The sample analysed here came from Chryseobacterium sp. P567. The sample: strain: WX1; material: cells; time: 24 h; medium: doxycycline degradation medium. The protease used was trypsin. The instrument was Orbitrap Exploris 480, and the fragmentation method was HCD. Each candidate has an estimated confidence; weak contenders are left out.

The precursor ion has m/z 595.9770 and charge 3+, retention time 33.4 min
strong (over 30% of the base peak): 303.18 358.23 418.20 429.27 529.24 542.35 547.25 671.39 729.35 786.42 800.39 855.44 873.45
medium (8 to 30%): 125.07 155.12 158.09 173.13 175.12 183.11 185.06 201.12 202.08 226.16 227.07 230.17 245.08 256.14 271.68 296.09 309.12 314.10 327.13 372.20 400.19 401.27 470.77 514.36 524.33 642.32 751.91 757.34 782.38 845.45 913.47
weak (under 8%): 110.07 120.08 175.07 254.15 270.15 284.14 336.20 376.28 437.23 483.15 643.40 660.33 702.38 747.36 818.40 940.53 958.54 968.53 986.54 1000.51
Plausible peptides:
- (tmt)-QALEDSLASIEN(-nh3)GAR | favoured
Measured neutral mass: 1784.909 Da
Fragment annotation: y1-NH3 (158.09) | int(SL-CO) (173.13) | y1 (175.12) | int(SL-H2O) (183.11) | int(SL) (201.12) | int(EN(-nh3)) (227.07) | whole tag (230.17) | int(ED) (245.08) | y3 (303.18) | b1 (358.23) | y4 (400.19) | a2 (401.27) | b2 (429.27) | a3 (514.36) | b3-H2O (524.33) | y5 (529.24) | b3 (542.35) | y6 (642.32) | a4 (643.40) | b4 (671.39) | y7 (729.35) | y8-H2O (782.38) | b5 (786.42) | y8 (800.39) | a6 (845.45) | b6-H2O (855.44) | b6 (873.45) | y9 (913.47) | a7 (958.54) | b7-H2O (968.53) | b7 (986.54) | y10 (1000.51)